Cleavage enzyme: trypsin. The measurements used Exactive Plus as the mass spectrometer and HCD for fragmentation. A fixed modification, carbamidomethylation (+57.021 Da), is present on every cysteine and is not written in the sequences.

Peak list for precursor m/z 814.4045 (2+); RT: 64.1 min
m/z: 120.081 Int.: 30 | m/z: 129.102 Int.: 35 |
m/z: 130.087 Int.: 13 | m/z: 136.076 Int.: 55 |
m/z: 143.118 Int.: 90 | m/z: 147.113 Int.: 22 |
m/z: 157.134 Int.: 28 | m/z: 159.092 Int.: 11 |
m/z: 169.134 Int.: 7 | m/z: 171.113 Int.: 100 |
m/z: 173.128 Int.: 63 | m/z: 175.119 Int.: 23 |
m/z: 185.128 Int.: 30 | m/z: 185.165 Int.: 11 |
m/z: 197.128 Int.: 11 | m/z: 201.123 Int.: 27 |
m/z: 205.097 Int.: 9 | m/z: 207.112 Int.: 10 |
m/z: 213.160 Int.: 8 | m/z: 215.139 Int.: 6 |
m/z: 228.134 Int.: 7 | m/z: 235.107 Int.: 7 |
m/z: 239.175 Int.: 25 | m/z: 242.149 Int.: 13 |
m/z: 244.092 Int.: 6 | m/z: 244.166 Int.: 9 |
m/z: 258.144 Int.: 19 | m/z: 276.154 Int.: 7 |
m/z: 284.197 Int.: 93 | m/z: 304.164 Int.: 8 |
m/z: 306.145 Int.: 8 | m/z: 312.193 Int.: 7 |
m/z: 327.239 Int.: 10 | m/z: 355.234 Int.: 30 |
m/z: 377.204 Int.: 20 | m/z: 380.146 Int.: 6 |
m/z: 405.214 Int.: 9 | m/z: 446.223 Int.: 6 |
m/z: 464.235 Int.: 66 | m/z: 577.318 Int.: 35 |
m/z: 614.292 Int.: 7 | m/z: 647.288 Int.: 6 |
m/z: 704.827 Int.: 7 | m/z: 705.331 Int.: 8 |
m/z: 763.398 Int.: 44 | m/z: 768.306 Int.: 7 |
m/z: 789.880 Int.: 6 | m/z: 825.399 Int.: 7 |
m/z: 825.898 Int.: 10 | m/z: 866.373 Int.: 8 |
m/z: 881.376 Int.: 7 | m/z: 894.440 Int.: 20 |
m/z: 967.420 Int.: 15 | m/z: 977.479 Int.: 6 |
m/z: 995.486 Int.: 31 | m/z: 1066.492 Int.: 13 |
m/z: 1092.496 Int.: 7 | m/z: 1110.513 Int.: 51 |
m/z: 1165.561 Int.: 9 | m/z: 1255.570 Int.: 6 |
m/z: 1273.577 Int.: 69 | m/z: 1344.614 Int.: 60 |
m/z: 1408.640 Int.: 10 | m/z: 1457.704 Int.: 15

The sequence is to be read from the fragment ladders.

The precursor's neutral mass is 1626.794 Da, given m/z 814.4045 and charge 2+.

y ions: C-terminus first, starting mass water plus a proton (19.018):
y1 147.113: +128.095 = K
y2 276.154: +129.041 = E
y3 377.204: +101.050 = T
y4 464.235: +87.031 = S
y5 577.318: +113.083 = L/I
y6 763.398: +186.080 = W
y7 894.440: +131.042 = M
y8 995.486: +101.046 = T
y9 1110.513: +115.027 = D
y10 1273.577: +163.064 = Y
y11 1344.614: +71.037 = A
y12 1457.704: +113.090 = L/I
Gap from the last y ion to MH+: 170.10 = a mass that would fit A + V, or G + L/I

b series, N-terminal residue first, counted from a proton (1.007):
b2 171.113: +170.106 = a mass that would fit A + V, or G + L/I
b3 284.197: +113.084 = L/I
b4 355.234: +71.037 = A

These singly charged ions give only part of the sequence: {170.106}LAYDTMWLSTEK. I and L are not distinguished.

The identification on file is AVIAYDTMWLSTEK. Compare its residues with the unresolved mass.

170.106 = AV (calculated 170.106)
The whole peptide comes to 1626.796 Da, against 1626.794 measured.

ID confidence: 99%
Assigned peaks:
129.102  y1-H2O
130.087  y1-NH3
136.076  Y immonium
143.118  a2
147.113  y1
157.134  IA-CO internal
159.092  W immonium
171.113  b2
173.128  LS-CO internal
185.128  IA internal
185.165  VI-CO internal
201.123  LS internal
207.112  AY-CO internal
213.160  VI internal
235.107  AY internal
258.144  y2-H2O
276.154  y2
284.197  b3
327.239  a4
355.234  b4
377.204  y3
380.146  YDT internal
446.223  y4-H2O
464.235  y4
577.318  y5
763.398  y6
894.440  y7
977.479  y8-H2O
995.486  y8
1092.496  y9-H2O
1110.513  y9
1255.570  y10-H2O
1273.577  y10
1344.614  y11
1457.704  y12